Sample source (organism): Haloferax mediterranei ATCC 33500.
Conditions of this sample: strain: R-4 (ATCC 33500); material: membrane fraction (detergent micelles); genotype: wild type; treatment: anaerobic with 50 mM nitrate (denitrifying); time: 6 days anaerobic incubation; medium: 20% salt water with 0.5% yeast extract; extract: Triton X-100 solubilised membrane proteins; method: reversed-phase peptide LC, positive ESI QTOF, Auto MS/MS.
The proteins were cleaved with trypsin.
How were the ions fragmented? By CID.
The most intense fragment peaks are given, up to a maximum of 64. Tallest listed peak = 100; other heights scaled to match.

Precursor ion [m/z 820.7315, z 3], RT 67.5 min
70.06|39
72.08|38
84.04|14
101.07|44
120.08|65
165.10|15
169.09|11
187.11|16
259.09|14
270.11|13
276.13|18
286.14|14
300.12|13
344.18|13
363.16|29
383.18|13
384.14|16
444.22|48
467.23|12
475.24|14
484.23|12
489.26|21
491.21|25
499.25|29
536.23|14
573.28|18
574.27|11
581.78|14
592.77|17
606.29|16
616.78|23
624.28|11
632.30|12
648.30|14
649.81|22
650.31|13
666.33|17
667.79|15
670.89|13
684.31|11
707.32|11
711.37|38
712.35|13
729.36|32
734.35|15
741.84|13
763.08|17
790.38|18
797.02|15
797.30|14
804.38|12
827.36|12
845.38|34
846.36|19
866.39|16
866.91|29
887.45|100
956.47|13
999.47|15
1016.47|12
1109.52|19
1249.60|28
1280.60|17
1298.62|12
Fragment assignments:
489.26 → y5
790.38 → y8 +SDV
887.45 → y9 +P
444.22 → y9(2+)
581.78 → y11(2+) +FQ
1249.60 → y12 +S
1109.52 → y22(2+)
344.18 → b3 +IET
729.36 → b7
1298.62 → b13
499.25 → y10-H2O(2+)
573.28 → y11-NH3(2+)
616.78 → y12-NH3(2+)
666.33 → y13-NH3(2+)
383.18 → b4-H2O
484.23 → b5-H2O
711.37 → b7-H2O
712.35 → b7-NH3
1280.60 → b13-H2O
276.13 → FQ internal
363.16 → SFQ internal
384.14 → NPGD internal
70.06 → Imm-P
72.08 → Imm-V
84.04 → Imm-E-H2O
101.07 → Imm-Q
120.08 → Imm-F
What it could be:
* IETGTLNPGDNVSFQPSDVGGEVK, high
Mods: none
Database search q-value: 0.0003
Protein match: Elongation factor 1-alpha (tef1A, I3R1H3)
Organism: Haloferax mediterranei
Observed mass: 2459.173 Da
Order not shown by the fragments: I1-E2, G4-N7, P8-V12, F14-Q15, S17-V19, G20-K24